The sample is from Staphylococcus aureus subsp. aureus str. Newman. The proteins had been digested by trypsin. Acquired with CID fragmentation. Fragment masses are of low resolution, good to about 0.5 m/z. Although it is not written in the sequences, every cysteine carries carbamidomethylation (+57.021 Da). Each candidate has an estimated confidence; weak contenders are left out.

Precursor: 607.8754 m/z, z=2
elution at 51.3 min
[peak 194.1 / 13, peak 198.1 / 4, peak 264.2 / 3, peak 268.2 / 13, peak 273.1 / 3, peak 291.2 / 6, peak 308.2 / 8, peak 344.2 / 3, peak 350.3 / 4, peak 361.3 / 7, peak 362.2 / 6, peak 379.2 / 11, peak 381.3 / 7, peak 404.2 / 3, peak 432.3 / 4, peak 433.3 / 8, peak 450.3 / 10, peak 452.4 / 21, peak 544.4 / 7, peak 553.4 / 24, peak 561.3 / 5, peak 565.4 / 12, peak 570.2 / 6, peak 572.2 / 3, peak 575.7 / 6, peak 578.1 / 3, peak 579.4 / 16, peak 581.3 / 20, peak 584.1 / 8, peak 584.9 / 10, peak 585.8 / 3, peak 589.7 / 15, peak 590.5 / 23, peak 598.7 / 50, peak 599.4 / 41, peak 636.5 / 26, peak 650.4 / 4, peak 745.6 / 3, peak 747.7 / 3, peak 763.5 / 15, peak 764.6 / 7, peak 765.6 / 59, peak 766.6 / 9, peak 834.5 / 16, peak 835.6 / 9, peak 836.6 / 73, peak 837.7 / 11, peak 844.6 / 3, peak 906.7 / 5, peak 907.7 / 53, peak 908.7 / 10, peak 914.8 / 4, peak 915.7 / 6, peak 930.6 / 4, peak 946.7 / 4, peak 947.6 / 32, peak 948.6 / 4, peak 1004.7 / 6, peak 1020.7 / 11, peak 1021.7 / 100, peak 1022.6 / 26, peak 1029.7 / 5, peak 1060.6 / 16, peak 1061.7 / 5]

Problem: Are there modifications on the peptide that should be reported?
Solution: Yes, report a heavy SILAC label on K2 and a heavy SILAC label on K12.

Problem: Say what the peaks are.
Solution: 194.1 is b2, 268.2 is y2, 291.2 is b3-NH3, 308.2 is b3, 361.3 is b4-H2O, 379.2 is b4, 381.3 is y3, 432.3 is b5-H2O, 433.3 is b5-NH3, 450.3 is b5, 452.4 is y4, 561.3 is b6-H2O, 565.4 is y5, 579.4 is b6, 598.7 is parent-H2O++, 636.5 is y6, 650.4 is b7, 745.6 is b8-H2O, 763.5 is b8, 764.6 is b8 M+1, 765.6 is y7, 766.6 is y7 M+1, 834.5 is b9, 835.6 is b9 M+1, 836.6 is y8, 837.7 is y8 M+1, 907.7 is y9, 908.7 is y9 M+1, 930.6 is b10-NH3, 947.6 is b10, 948.6 is b10 M+1, 1004.7 is y10-NH3, 1021.7 is y10, 1022.6 is y10 M+1, 1060.6 is b11, 1061.7 is b11 M+1

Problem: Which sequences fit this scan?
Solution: GK[+8.0142]NAAEAIAILK[+8.0142]
Confidence: near certain, 99%
Alternatives: none close